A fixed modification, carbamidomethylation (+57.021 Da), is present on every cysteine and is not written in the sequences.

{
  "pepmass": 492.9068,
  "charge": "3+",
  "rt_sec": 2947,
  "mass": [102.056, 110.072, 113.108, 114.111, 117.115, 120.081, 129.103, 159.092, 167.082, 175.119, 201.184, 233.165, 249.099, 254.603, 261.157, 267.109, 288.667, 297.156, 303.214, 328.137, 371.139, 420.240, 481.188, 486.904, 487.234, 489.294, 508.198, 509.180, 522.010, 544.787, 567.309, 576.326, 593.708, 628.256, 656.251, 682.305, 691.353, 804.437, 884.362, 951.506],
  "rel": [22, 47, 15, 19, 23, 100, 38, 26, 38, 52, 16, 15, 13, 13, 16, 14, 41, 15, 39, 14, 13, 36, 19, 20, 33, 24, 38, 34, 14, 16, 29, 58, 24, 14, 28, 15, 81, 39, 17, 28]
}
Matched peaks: [(175.119, "y1+"), (303.214, "y2+"), (489.294, "y3+"), (576.326, "y4+"), (288.667, "y4++"), (691.353, "y5+"), (804.437, "y6+"), (951.506, "y7+"), (544.787, "y8++"), (371.139, "b3-H2O+"), (508.198, "b4-H2O+"), (509.180, "b4-NH3+"), (254.603, "b4-H2O++"), (656.251, "b5-NH3+"), (328.137, "b5-H2O++"), (884.362, "b7-NH3+"), (486.904, "precursor-H2O+++"), (487.234, "precursor-NH3+++"), (249.099, "internal EH-H2O"), (267.109, "internal EH"), (102.056, "E immonium"), (110.072, "H immonium"), (120.081, "F immonium"), (159.092, "W immonium")]
Top hit: QMEHFLDSWKR
Assignment confidence: high
Close rivals: none
Calculated mass: 1475.6980 Da | Mass error: +0.4 ppm | Observed mass: 1475.699 Da

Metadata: The sample was obtained from Homo sapiens. Sample details: material: kidney tissue; method: LC-MS/MS, Q Exactive HF. Proteins were cut into peptides with trypsin. Precursor fragmentation: HCD.